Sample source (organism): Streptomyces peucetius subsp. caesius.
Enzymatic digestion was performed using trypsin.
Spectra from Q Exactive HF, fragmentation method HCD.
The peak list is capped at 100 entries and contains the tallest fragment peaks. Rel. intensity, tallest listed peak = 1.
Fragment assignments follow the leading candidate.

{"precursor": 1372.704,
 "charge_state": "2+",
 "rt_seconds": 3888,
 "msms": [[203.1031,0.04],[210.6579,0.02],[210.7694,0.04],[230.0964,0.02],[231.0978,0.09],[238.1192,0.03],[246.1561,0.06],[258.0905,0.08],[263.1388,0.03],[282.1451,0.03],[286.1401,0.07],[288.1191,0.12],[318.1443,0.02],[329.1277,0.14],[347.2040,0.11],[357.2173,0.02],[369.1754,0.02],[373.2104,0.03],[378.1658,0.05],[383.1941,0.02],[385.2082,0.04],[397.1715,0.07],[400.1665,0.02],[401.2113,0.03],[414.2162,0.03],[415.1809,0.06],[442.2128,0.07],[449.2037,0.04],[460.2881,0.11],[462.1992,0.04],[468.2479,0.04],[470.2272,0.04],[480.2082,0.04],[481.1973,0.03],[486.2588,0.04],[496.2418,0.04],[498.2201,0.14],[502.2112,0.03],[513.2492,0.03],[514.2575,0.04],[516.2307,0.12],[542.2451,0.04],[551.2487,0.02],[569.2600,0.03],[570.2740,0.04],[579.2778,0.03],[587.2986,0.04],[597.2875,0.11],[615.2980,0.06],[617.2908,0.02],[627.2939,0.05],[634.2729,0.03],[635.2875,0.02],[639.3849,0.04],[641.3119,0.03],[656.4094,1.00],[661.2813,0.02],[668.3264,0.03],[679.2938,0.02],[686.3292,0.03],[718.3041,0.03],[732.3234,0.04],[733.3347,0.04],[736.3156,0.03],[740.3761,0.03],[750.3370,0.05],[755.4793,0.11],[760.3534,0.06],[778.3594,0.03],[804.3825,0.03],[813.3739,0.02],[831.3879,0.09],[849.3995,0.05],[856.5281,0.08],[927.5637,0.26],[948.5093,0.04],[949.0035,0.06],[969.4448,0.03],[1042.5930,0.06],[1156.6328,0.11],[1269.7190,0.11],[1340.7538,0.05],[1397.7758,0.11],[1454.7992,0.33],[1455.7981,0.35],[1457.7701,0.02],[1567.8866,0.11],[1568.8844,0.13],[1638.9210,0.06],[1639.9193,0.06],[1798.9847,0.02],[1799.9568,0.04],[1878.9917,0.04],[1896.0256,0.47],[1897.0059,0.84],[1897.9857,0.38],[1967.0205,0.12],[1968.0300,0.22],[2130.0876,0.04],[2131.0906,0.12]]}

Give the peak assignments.
246.16,y2
347.20,y3
460.29,y4
656.41,y6
755.48,y7
856.53,y8
927.56,y9
1042.59,y10
1156.63,y11
1269.72,y12
1340.75,y13
1397.78,y14
1454.80,y15
1567.89,y16
1638.92,y17
948.51,y19^2+
2130.09,y21
231.10,b2
288.12,b3
516.23,b5
615.30,b6
778.36,b7
849.40,b8
639.38,y6-NH3
1878.99,y19-NH3
383.19,b4-H2O
498.22,b5-H2O
597.29,b6-H2O
760.35,b7-H2O
831.39,b8-H2O
203.10,a2
230.10,internal-PC[Carbamidomethyl]-CO
258.09,internal-PC[Carbamidomethyl]
263.14,internal-VY
286.14,internal-GLD
329.13,internal-APC[Carbamidomethyl]
378.17,internal-DVY
385.21,internal-GLDV
400.17,internal-APC[Carbamidomethyl]A
415.18,internal-EGLD
442.21,internal-PC[Carbamidomethyl]AL
449.20,internal-DVYA
949.00,y19^2+ isotope
1455.80,y15 isotope
1568.88,y16 isotope
1639.92,y17 isotope

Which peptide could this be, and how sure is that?
* TEGLDVYAPC[Carbamidomethyl]ALGGALNDATVPVLTAR (0.99)